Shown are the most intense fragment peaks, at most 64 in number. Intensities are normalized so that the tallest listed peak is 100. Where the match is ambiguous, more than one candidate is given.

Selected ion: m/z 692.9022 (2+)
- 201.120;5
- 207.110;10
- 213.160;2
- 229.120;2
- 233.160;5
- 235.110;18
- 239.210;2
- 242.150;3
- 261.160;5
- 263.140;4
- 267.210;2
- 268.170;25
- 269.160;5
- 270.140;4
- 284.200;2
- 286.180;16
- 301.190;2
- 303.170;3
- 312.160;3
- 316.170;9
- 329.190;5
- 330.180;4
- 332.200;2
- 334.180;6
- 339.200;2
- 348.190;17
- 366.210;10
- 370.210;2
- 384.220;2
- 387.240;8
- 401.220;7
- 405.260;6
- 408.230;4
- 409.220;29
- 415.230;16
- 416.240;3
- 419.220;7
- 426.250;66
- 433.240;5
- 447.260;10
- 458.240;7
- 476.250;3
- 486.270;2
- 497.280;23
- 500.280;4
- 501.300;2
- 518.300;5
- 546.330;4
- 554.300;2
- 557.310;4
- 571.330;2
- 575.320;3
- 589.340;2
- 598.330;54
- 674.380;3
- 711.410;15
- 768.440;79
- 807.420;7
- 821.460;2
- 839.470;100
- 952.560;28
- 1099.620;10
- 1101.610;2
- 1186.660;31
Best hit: VVSFIAGITAPPGR
Confidence: 0.99
Other candidates: none
Modifications: none; Monoisotopic mass: 1383.7874 Da; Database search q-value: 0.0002; Protein: Succinate--CoA ligase [ADP/GDP-forming] subunit alpha, mitochondrial (Suclg1, P13086); Peptide ends: one end was not made by the enzyme; Residues the ladder does not order: P12-R14
Annotated peaks:
- 201.120;5 = unassigned
- 207.110;10 = unassigned
- 213.160;2 = unassigned
- 229.120;2 = unassigned
- 233.160;5 = unassigned
- 235.110;18 = unassigned
- 239.210;2 = unassigned
- 242.150;3 = int(IAG)
- 261.160;5 = int(FI)
- 263.140;4 = unassigned
- 267.210;2 = unassigned
- 268.170;25 = b3-18
- 269.160;5 = unassigned
- 270.140;4 = unassigned
- 284.200;2 = unassigned
- 286.180;16 = b3
- 301.190;2 = unassigned
- 303.170;3 = unassigned
- 312.160;3 = unassigned
- 316.170;9 = unassigned
- 329.190;5 = y3
- 330.180;4 = int(SFI-18)
- 332.200;2 = unassigned
- 334.180;6 = unassigned
- 339.200;2 = unassigned
- 348.190;17 = int(SFI)
- 366.210;10 = unassigned
- 370.210;2 = unassigned
- 384.220;2 = unassigned
- 387.240;8 = unassigned
- 401.220;7 = unassigned
- 405.260;6 = unassigned
- 408.230;4 = unassigned
- 409.220;29 = y4-17
- 415.230;16 = b4-18
- 416.240;3 = unassigned
- 419.220;7 = unassigned
- 426.250;66 = y4
- 433.240;5 = b4
- 447.260;10 = int(VSFI)
- 458.240;7 = unassigned
- 476.250;3 = unassigned
- 486.270;2 = unassigned
- 497.280;23 = y5
- 500.280;4 = unassigned
- 501.300;2 = unassigned
- 518.300;5 = unassigned
- 546.330;4 = b5
- 554.300;2 = unassigned
- 557.310;4 = unassigned
- 571.330;2 = unassigned
- 575.320;3 = unassigned
- 589.340;2 = unassigned
- 598.330;54 = y6
- 674.380;3 = b7
- 711.410;15 = y7
- 768.440;79 = y8
- 807.420;7 = unassigned
- 821.460;2 = y9-18
- 839.470;100 = y9
- 952.560;28 = y10
- 1099.620;10 = y11
- 1101.610;2 = unassigned
- 1186.660;31 = y12

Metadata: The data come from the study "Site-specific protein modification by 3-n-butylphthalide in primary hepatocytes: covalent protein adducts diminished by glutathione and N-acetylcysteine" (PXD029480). Derived from Rattus norvegicus. Cleaved with trypsin. The mass spectrometer used for acquisition was Q Exactive HF-X.